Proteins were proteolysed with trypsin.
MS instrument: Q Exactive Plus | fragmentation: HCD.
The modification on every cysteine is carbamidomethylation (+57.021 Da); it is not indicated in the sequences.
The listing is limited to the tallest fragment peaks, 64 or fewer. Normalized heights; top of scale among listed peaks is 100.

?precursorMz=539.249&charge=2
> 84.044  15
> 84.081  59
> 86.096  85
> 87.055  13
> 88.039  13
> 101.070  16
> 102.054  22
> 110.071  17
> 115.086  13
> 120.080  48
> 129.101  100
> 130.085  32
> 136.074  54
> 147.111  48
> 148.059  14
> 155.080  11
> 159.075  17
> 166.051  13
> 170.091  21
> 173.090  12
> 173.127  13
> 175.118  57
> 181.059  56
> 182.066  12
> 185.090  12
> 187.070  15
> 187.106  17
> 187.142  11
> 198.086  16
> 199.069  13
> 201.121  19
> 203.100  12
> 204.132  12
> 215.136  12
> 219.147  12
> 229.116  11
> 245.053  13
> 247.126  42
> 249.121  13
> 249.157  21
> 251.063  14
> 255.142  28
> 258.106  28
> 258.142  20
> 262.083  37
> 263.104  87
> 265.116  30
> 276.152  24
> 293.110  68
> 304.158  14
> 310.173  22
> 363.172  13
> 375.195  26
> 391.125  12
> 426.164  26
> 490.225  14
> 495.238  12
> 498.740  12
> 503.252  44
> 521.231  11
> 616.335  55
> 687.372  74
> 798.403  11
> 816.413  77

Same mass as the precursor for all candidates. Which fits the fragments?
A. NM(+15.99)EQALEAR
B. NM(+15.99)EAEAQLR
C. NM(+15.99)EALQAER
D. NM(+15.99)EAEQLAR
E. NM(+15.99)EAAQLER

Candidate C. The number of matched b and y ions is 6 for A, 6 for B, 9 for C, 6 for D and 7 for E.

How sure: probable
Peaks accounted for: 175.12 [y1], 304.16 [y2], 375.20 [y3], 503.25 [y4], 616.34 [y5], 687.37 [y6], 816.41 [y7], 262.08 [b2], 391.13 [b3], 798.40 [y7-18], 198.09 [b2-64], 87.06 [a1], 84.04 [imm E-18], 86.10 [imm L/I], 101.07 [imm Q], 102.05 [imm E]